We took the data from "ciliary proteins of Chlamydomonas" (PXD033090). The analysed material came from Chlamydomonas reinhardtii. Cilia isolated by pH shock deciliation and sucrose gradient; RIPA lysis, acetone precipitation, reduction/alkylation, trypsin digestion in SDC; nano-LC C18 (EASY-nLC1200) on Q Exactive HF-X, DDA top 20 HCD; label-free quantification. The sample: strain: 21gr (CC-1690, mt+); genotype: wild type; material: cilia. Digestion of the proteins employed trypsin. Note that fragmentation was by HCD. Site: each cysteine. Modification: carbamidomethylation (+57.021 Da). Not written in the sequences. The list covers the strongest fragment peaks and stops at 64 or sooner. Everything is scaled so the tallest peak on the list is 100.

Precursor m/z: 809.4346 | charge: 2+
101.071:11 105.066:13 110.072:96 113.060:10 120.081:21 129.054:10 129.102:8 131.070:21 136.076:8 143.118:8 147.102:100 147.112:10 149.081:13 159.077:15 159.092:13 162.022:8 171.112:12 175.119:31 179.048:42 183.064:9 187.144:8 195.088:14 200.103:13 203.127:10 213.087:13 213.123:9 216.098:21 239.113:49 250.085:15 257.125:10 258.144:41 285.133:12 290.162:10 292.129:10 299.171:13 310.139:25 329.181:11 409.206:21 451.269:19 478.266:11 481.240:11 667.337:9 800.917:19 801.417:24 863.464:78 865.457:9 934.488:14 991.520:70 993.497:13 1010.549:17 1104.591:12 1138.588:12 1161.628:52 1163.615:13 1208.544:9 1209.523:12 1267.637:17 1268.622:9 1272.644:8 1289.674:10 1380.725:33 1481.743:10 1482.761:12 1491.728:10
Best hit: SAVAQGLGAPVTDIYR
Probability correct: 99%
Molecular formula: C71H116N20O23; Theoretical neutral mass: 1616.8522 Da; Species: Chlamydomonas reinhardtii; Observed mass: 1616.855 Da; Order not shown by the fragments: S1-A2, P10-V11, T12-D13, I14-Y15
Peaks accounted for: 863.464: y7, 991.520: y9, 1161.628: y11, 258.144: b3, 175.119: y1, 801.417: precursor-17^2+ isotope, 800.917: precursor-17^2+, 451.269: y3, 159.077: b2, 934.488: y8, 299.171: internal-VAQ, 1104.591: y10, 329.181: b4, 101.071: immonium Q, 257.125: internal-AQG, 1289.674: y12, 667.337: y5, 1272.644: y12-17, 136.076: immonium Y